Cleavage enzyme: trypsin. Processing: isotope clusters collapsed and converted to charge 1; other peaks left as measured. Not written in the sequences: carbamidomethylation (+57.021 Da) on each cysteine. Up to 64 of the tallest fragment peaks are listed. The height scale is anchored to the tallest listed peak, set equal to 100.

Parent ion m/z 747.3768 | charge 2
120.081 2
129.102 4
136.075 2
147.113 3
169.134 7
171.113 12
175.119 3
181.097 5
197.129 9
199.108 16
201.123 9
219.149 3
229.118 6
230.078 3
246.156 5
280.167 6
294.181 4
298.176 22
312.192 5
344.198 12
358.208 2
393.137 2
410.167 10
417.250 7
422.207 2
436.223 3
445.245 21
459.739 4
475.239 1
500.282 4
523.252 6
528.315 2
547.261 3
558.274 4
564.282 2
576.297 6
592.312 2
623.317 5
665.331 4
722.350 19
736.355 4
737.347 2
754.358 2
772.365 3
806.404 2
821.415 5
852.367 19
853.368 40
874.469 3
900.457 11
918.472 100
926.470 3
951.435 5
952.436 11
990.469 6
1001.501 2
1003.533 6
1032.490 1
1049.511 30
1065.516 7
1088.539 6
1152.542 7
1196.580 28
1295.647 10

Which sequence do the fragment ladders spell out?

Precursor record: m/z 747.3768 | charge 2+ | neutral mass 1492.739 Da.

y series, read from the C-terminus, beginning at water plus a proton (19.018):
y1 147.113: +128.095 = K
y 436.223: +289.110 = an open gap
y 564.282: +128.059 = Q
y 665.331: +101.049 = T
y 722.350: +57.019 = G
y 821.415: +99.065 = V
y 918.472: +97.057 = P
y 1049.511: +131.039 = M
y 1196.580: +147.069 = F
y 1295.647: +99.067 = V
Taking the last y ion from MH+ leaves 198.10 = possibly P + T (order not shown)

Here is the b series, read from the N-terminus and starting from a proton (1.007):
b2 199.108: +198.101 = possibly P + T (order not shown)
b3 298.176: +99.068 = V
b4 445.245: +147.069 = F

These steps get as far as {198.101}VFMPVGTQ{289.110}K, leaving the gaps open.

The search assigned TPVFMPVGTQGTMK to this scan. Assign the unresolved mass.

TP accounts for the 198.101 gap (calc. 198.100).
GTM accounts for the 289.110 gap (calc. 289.110).
Peptide mass: 1492.742 Da (calculated).

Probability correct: 99%
Ions assigned: 120.081 -> imm(F), 129.102 -> y(1)-H2O, 147.113 -> y(1), 169.134 -> internal PV-CO, 171.113 -> a(2), 181.097 -> b(2)-H2O, 197.129 -> internal PV, 199.108 -> b(2), 280.167 -> b(3)-H2O, 298.176 -> b(3), 344.198 -> internal PVF, 417.250 -> a(4), 436.223 -> y(4), 445.245 -> b(4), 459.739 -> y(9)^2, 475.239 -> internal PVFM, 558.274 -> b(5)-H2O, 564.282 -> y(5), 665.331 -> y(6), 722.350 -> y(7), 821.415 -> y(8), 900.457 -> y(9)-H2O, 918.472 -> y(9), 1032.490 -> y(10)-NH3, 1049.511 -> y(10), 1196.580 -> y(11), 1295.647 -> y(12)